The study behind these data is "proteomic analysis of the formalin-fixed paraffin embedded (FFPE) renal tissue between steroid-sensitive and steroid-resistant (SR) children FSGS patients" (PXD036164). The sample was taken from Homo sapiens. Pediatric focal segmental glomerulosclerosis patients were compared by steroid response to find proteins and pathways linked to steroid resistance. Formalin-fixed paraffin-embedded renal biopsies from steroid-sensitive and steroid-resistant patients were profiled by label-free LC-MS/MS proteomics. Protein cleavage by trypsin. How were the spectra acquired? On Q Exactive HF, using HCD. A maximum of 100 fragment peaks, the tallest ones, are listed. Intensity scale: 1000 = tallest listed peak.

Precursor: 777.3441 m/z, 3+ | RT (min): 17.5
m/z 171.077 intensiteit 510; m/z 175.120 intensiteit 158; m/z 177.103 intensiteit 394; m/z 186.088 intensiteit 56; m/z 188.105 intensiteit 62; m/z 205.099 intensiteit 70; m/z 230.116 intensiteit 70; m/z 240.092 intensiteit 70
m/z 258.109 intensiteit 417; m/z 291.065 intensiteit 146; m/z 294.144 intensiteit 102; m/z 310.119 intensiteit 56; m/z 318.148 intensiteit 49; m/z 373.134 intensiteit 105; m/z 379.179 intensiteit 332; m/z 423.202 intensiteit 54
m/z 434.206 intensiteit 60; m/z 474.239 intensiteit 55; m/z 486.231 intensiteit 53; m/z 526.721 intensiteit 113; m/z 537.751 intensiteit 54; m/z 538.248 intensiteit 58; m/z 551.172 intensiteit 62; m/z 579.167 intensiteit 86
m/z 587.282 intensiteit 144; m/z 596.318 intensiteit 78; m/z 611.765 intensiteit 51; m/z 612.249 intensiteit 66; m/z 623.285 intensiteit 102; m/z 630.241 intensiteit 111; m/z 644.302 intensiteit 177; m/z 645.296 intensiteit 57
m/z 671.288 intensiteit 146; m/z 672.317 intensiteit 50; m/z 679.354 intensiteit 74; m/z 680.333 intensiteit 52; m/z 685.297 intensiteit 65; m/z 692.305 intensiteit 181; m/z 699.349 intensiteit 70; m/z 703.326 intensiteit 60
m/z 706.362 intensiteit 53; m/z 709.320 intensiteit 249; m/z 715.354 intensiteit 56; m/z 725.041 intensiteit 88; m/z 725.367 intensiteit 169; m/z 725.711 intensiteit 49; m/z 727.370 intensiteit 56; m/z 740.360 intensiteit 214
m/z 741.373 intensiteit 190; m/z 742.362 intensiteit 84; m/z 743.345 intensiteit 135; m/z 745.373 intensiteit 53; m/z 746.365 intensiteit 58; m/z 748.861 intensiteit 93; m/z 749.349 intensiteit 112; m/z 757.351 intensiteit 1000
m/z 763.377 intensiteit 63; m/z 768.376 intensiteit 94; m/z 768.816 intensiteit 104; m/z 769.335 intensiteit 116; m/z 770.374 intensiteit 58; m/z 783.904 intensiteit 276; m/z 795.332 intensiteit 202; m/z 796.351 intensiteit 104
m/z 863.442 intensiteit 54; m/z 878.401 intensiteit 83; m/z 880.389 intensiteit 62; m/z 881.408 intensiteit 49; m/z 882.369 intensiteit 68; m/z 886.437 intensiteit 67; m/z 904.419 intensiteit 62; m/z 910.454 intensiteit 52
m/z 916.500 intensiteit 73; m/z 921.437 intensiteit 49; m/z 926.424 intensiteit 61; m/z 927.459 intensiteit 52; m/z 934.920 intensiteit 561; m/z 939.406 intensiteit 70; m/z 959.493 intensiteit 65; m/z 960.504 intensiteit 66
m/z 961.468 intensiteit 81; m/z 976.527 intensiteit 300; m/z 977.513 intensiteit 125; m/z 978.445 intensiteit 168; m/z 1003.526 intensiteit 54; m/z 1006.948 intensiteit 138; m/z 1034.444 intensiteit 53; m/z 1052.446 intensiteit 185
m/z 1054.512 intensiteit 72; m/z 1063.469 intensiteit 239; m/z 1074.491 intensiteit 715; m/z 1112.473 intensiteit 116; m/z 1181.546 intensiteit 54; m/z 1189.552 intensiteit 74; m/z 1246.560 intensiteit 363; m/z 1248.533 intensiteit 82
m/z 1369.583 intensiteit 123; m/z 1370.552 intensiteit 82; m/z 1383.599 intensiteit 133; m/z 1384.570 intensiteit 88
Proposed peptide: GFP[Oxidation]GSP[Oxidation]GSDIHGDP[Oxidation]GFP[Oxidation]GP[Oxidation]P[Oxidation]GER, probability 75%
Neutral mass: 2329.010 Da
Interpreted peaks: [(175.120, "y1"), (474.239, "y4"), (587.282, "y5"), (294.144, "y5(2+)"), (644.302, "y6"), (757.351, "y7"), (379.179, "y7(2+)"), (904.419, "y8"), (1074.491, "y10"), (537.751, "y10(2+)"), (1246.560, "y12"), (1383.599, "y13"), (692.305, "y13(2+)"), (748.861, "y14(2+)"), (878.401, "y17(2+)"), (934.920, "y18(2+)"), (978.445, "y19(2+)"), (1006.948, "y20(2+)"), (1063.469, "y21(2+)"), (205.099, "b2"), (318.148, "b3"), (1369.583, "b14"), (685.297, "b14(2+)"), (177.103, "a2"), (258.109, "internal-P[Oxidation]GS"), (310.119, "internal-HGD"), (423.202, "internal-DIHG"), (623.285, "internal-P[Oxidation]GSDIH"), (538.248, "y10(2+) iso1")]